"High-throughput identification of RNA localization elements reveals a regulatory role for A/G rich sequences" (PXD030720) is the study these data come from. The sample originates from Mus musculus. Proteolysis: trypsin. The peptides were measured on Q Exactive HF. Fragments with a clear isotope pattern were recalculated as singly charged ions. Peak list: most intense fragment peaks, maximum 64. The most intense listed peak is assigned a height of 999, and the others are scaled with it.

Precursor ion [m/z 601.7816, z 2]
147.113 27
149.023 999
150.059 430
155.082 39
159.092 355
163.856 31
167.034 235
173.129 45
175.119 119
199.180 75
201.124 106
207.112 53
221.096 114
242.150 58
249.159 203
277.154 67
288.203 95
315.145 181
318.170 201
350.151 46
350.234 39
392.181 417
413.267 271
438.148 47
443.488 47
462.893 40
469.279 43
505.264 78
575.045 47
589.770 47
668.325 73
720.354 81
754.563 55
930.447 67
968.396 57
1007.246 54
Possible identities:
- LYDLYWQAM, firm, 99%
Share of listed intensity explained: 35% | Bonds covered: 6 of 8 | Protein: Myb-binding protein 1A (Mybbp1a, Q7TPV4) | Organism: Mus musculus | Precursor neutral mass: 1201.549 Da | Termini: one end was not made by the enzyme
Assigned peaks:
* 150.059 = y1
* 392.181 = b3
* 159.092 = imm(W)
* 249.159 = a2
* 221.096 = y2
* 505.264 = b4
* 668.325 = b5
* 277.154 = b2